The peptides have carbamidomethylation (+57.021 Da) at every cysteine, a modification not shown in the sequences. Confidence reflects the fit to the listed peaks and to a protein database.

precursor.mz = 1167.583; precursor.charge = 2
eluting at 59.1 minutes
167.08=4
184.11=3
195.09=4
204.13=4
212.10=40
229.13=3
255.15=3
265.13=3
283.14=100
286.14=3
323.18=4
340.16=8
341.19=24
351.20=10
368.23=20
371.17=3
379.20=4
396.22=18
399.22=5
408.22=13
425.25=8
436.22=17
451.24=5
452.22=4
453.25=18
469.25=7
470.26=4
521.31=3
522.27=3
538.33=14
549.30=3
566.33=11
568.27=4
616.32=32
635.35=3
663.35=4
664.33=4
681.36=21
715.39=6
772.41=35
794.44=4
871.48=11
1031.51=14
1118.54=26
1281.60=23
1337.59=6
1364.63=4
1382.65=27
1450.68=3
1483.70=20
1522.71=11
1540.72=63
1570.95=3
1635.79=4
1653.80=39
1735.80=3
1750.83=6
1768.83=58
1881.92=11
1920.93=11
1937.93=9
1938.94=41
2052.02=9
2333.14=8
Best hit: PNAIGIDLGTTYSCVGVFQHGK (prob. 60%); or NPAIGIDLGTTYSCVGVFQHGK (prob. 40%)
Explained peaks for the leading candidate: 204.13 y2, 341.19 y3, 469.25 y4, 616.32 y5, 715.39 y6, 772.41 y7, 871.48 y8, 1031.51 y9, 1118.54 y10, 1281.60 y11, 1382.65 y12, 1483.70 y13, 1540.72 y14, 1653.80 y15, 1768.83 y16, 1881.92 y17, 1938.94 y18, 2052.02 y19, 212.10 b2, 283.14 b3, 396.22 b4, 453.25 b5, 566.33 b6, 681.36 b7, 794.44 b8, 323.18 y3-H2O, 451.24 y4-H2O, 452.22 y4-NH3, 1522.71 y14-H2O, 1635.79 y15-H2O, 1750.83 y16-H2O, 1920.93 y18-H2O, 265.13 b3-H2O, 379.20 b4-NH3, 436.22 b5-NH3, 549.30 b6-NH3, 663.35 b7-H2O, 664.33 b7-NH3, 184.11 a2, 255.15 a3, 368.23 a4, 425.25 a5, 538.33 a6, 195.09 int. HG, 286.14 int. GID, 399.22 int. IGID

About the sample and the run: The sample under study is from Schistosoma mansoni. Digestion protease: trypsin.